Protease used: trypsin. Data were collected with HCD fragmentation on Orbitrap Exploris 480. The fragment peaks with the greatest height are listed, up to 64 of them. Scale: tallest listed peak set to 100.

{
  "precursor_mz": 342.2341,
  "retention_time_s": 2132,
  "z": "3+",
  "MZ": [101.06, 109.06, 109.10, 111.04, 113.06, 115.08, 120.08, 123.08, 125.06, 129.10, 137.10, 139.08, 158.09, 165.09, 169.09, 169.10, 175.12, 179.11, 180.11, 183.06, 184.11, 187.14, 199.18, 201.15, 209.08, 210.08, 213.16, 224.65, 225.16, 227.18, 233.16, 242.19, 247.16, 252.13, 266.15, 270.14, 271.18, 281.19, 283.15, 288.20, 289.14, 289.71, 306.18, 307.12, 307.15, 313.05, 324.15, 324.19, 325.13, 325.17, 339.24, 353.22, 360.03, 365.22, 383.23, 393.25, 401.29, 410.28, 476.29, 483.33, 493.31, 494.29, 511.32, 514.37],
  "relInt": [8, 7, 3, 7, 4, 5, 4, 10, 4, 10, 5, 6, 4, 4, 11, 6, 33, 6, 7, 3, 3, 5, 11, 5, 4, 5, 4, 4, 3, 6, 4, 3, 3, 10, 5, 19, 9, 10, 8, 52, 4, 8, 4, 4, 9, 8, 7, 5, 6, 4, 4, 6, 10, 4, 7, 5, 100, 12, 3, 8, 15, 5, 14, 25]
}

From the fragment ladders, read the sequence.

Precursor (3+) at m/z 342.2341: neutral mass 1023.680 Da.

y ions: C-terminus first, starting mass water plus a proton (19.018):
y1 175.12: +156.10 = R
y2 288.20: +113.08 = L/I
y3 401.29: +113.09 = L/I
y4 514.37: +113.08 = L/I
Subtract the last y ion from the whole peptide (MH+): 510.32 = a gap, not read here

The b series goes from the N-terminus, and its starting value is a proton (1.007):
b2 242.19: +241.18 = a gap that could be K + L/I
b3 339.24: +97.05 = P
b4 410.28: +71.04 = A
b5 511.32: +101.04 = T

These singly charged ions give only part of the sequence: [241.18]PATLLLR. Mass does not tell L from I, so L stands for either.

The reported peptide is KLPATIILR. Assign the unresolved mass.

241.18: KL, 241.179 by calculation
Whole peptide: calculated 1023.680 Da, measured 1023.680.

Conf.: secure, 99%
Matched peaks:
401.29  y3
288.20  y2
175.12  y1
514.37  y4
270.14  internal PAT
493.31  b5-H2O
511.32  b5
410.28  b4
199.18  internal II-CO
252.13  internal PAT-H2O
271.18  y2-NH3
483.33  a5
383.23  internal LPAT
169.10  internal PA
227.18  internal II
393.25  b4-NH3
494.29  b5-NH3
201.15  y3^2
158.09  y1-NH3
339.24  b3
225.16  b2-NH3
242.19  b2
247.16  b5-H2O^2